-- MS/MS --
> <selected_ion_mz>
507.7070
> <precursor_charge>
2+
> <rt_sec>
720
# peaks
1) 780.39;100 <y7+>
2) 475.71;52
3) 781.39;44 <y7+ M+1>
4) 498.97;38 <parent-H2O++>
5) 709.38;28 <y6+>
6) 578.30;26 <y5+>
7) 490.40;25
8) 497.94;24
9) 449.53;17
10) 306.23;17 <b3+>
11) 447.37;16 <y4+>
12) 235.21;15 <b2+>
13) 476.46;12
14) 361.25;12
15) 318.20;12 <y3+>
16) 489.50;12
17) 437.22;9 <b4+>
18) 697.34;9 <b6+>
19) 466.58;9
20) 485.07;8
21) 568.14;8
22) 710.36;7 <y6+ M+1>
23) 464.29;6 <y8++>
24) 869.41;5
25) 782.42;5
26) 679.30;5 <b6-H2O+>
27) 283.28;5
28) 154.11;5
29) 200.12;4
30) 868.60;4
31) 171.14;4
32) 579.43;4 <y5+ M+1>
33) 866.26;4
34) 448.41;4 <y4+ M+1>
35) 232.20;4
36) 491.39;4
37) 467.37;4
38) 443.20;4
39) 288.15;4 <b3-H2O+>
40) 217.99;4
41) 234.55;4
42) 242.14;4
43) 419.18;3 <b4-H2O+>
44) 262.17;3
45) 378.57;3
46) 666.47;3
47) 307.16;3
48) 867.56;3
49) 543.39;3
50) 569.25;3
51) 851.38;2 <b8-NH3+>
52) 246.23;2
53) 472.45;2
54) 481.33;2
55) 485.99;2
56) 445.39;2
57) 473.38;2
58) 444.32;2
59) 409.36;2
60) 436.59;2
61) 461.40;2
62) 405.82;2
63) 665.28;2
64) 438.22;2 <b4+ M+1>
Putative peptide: SM(+15.99)AMMEGNK
How sure: 99%
Calculated monoisotopic mass: 1013.3980 Da; Explained intensity: 55%; Bonds covered: 6 of 8; Observed mass: 1013.399 Da; Residues whose order the peaks leave open: G7-K9

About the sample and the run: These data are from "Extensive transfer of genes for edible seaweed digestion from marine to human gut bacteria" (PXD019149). Sample source (organism): Bacteroides thetaiotaomicron. Conditions of this sample: strain: 3731. Peptides were generated by digestion with trypsin. The fragmentation method was CID, and the measurements were made on LTQ Orbitrap Classic. Low-resolution MS/MS; allow 0.5 m/z on fragment masses.